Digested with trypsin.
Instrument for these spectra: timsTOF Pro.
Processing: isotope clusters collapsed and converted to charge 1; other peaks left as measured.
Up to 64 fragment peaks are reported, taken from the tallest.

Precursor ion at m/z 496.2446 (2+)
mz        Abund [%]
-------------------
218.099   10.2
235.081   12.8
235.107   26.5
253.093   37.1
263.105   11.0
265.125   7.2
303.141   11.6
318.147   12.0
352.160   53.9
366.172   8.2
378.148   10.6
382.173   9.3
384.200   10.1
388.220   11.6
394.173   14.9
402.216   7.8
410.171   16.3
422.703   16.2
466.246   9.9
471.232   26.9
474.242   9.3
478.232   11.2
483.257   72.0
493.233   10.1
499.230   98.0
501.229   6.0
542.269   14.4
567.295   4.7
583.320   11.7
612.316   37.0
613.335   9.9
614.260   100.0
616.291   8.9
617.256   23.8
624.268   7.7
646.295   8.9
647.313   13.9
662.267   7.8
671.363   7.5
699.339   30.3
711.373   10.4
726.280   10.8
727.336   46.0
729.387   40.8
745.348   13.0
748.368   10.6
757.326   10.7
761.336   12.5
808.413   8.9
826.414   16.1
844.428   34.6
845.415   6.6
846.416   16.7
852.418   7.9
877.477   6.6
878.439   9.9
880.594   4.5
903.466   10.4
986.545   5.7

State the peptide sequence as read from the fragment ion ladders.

Precursor: m/z 496.2446; charge: 2+; neutral mass: 990.475 Da.

Starting from water plus a proton (19.018), the y series reads from the C-terminus:
y 483.257: +464.239 = a gap, left open
y 729.387: +246.130 = a gap consistent with F + V
y 844.428: +115.041 = D
From: last y ion; to: whole peptide (MH+); difference: 147.05 = F

Here is the b series, read from the N-terminus and starting from a proton (1.007):
b2 263.105: +262.098 = a gap consistent with D + F, or M + M
b3 410.171: +147.066 = F
b5 646.295: +236.124 = a gap consistent with H + V
b6 761.336: +115.041 = D
Beyond the last b ion, up to the whole peptide (MH+, less water): 212.14 = a gap consistent with L/I + V

Across the two ladders, b 410.171 to the complement of y 483.257: 99.06 = V
Across the two ladders, b 646.295 to the complement of y 483.257: 137.06 = H

Partial sequence: FDFVHD<gap 212.14>.

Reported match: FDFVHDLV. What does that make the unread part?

LV weighs 212.152, for the gap of 212.14.
Calculated mass 990.481 Da; observed 990.475 Da.

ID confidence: secure
Annotation: 235.107: a2, 263.105: b2, 352.160: internal VHD, 382.173: a3, 410.171: b3, 483.257: y4, 499.230: internal DFVH, 646.295: b5, 711.373: y6-H2O, 729.387: y6, 761.336: b6, 826.414: y7-H2O, 844.428: y7